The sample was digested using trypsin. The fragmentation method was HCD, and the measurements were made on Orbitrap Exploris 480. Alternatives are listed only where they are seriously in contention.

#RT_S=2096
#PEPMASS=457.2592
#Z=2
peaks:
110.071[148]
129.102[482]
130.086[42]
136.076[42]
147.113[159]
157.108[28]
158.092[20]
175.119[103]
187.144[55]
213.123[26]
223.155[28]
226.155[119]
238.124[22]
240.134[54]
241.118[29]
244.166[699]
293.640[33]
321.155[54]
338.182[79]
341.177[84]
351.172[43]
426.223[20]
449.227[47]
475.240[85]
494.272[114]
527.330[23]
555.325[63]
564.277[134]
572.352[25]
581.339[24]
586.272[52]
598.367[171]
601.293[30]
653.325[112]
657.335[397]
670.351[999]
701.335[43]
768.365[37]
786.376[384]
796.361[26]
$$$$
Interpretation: RGLVEDPK
Confidence: strong
Modified residues: none; Chemical formula: C39H68N12O13; Precursor error: +1.1 ppm; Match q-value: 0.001; Observed mass: 912.504 Da; Order not fixed by the main ion series: R1-E5
What each peak is: 129.10: y1-H2O, 130.09: y1-NH3, 147.11: y1, 226.16: y2-H2O, 244.17: y2, 341.18: y3-H2O, 527.33: a5, 555.33: b5, 653.33: b6-NH3, 670.35: b6